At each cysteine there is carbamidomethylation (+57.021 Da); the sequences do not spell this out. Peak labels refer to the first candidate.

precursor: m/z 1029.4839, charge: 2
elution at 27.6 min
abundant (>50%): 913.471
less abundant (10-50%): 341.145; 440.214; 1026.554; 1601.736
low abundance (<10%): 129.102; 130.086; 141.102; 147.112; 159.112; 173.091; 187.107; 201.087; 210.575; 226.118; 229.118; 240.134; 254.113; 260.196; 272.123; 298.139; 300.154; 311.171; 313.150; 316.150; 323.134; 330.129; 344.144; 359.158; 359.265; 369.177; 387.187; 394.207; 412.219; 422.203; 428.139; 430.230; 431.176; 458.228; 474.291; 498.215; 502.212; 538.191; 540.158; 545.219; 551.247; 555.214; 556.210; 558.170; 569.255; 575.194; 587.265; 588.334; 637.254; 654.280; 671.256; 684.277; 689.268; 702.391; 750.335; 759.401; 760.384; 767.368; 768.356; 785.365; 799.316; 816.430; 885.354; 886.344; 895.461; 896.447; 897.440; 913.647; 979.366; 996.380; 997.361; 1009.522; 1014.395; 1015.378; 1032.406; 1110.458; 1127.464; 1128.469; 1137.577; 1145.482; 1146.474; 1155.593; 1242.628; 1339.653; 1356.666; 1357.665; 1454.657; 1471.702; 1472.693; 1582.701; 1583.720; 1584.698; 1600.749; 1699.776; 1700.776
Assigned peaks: y1 = 147.112, y2 = 260.196, y3 = 359.265, y4 = 474.291, y5 = 588.334, y7 = 759.401, y9 = 913.471, y10 = 1026.554, y11 = 1155.593, y12 = 1242.628, y13 = 1356.666, y14 = 1471.702, y15 = 1600.749, b2 = 201.087, b3 = 272.123, b4 = 359.158, b5 = 458.228, b6 = 587.265, b10 = 1032.406, b11 = 1145.482, y1-H2O = 129.102, y1-NH3 = 130.086, y9-H2O = 895.461, y9-NH3 = 896.447, y10-NH3 = 1009.522, y11-H2O = 1137.577, y13-NH3 = 1339.653, y14-NH3 = 1454.657, y15-NH3 = 1583.720, b3-H2O = 254.113, b4-H2O = 341.145, b5-H2O = 440.214, b6-H2O = 569.255, b7-H2O = 684.277, b8-NH3 = 799.316, b9-H2O = 885.354, b9-NH3 = 886.344, b10-H2O = 1014.395, b10-NH3 = 1015.378, b11-NH3 = 1128.469, a2 = 173.091, a5 = 430.230, internal SV-CO = 159.112, internal SV = 187.107, internal VE = 229.118, internal SVE-H2O = 298.139, internal SVE = 316.150, internal VED = 344.144, internal ASVE = 387.187, internal SVED = 431.176, internal PGGNND = 555.214, y13 iso1 = 1357.665, y14 iso1 = 1472.693
Hits:
* EAASVEDNSELPGGNNDVLK (confidence 0.99)
Error: -0.8 ppm | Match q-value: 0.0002 | Stretches of unproven order: E1-A2, P12-G13, G14-N15

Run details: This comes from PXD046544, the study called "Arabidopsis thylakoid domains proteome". The sample analysed here came from Arabidopsis thaliana. For digestion, trypsin was used. The measurements used Q Exactive as the mass spectrometer and HCD for fragmentation.